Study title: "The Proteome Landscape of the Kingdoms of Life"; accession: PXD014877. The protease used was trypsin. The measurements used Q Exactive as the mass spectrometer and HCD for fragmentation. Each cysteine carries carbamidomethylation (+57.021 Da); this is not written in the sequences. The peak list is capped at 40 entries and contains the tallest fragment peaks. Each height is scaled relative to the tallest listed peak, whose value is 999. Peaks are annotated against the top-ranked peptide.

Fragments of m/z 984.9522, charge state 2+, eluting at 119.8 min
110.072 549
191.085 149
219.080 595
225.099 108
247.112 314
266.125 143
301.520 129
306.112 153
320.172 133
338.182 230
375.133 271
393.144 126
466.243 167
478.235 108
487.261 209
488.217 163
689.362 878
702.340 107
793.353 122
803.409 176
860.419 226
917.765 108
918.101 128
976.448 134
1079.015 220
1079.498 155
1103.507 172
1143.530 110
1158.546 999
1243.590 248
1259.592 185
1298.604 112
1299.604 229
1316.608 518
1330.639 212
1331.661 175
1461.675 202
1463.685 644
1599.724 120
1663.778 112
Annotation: 689.36 -> y6 | 803.41 -> y7 | 1158.55 -> y10 | 1259.59 -> y11 | 1316.61 -> y12 | 1463.69 -> y13 | 219.08 -> b2 | 306.11 -> b3 | 393.14 -> b4 | 478.24 -> y4-NH3 | 1298.60 -> y12-H2O | 375.13 -> b4-H2O | 488.22 -> b5-H2O | 793.35 -> b8-H2O | 191.09 -> a2 | 976.45 -> parent-NH3(2+)
Rank 1: M(+15.99)ASSIFGTPEENPPSW(+3.99)AK
Estimated probability: 0.85
Alternatives: anything else (confidence 0.15)
Mods: oxidation on M1 and oxidation to kynurenine on W16 | Formula: C86H129N21O30S | Precursor error: -1.9 ppm | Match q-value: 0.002 | Order not shown by the fragments: M1-A2, P9-E11, P13-K18